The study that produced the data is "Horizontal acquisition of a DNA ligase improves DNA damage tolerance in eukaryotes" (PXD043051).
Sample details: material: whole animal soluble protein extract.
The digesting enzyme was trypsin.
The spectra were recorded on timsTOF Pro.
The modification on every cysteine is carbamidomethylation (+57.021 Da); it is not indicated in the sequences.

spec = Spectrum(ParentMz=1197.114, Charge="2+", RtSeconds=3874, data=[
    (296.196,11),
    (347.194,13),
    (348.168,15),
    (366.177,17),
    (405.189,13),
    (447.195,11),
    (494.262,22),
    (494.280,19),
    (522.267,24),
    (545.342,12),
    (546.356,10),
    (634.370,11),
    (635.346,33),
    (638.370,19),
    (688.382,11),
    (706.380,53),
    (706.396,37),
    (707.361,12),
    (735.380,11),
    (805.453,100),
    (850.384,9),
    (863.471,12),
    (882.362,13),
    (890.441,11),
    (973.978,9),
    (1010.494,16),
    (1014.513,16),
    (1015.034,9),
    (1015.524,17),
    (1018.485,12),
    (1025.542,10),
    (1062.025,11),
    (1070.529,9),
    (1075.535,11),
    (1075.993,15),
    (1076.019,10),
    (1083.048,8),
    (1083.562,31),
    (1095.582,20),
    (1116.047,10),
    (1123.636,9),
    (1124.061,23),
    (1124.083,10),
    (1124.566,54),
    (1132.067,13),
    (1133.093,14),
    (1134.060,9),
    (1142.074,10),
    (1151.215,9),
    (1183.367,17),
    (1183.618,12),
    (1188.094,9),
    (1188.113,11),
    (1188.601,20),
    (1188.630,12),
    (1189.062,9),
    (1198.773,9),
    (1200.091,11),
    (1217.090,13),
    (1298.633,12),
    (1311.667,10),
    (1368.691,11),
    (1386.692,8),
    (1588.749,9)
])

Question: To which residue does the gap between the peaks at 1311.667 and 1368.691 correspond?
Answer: The interval measures 57.024 and matches glycine (G), residue mass 57.021.

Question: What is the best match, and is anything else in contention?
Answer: LDHGVLAVGYGTDSGKDYWLVK
Probability correct: 0.99

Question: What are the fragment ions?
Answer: {"805.453": "b8", "1124.566": "b21²⁺ 13C", "706.396": "b7", "635.346": "b6", "522.267": "b5", "1124.061": "b21²⁺", "1095.582": "y9", "1188.601": "precursor-NH3²⁺", "366.177": "b3", "1014.513": "y19²⁺", "348.168": "b3-H2O", "405.189": "b4-H2O", "1132.067": "y21-NH3²⁺", "1183.618": "b12", "545.342": "y4", "1298.633": "b13", "688.382": "b7-H2O", "1188.113": "precursor-H2O²⁺", "1368.691": "y12", "1025.542": "b10", "1311.667": "y11", "1588.749": "y14", "1083.048": "y20²⁺"}

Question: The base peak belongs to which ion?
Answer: mz=805.453; ion=b8; description=the first 8 residues (LDHGVLAV), charge 1+

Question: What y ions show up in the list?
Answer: y4, y9, y11, y12, y14, y19 and y20.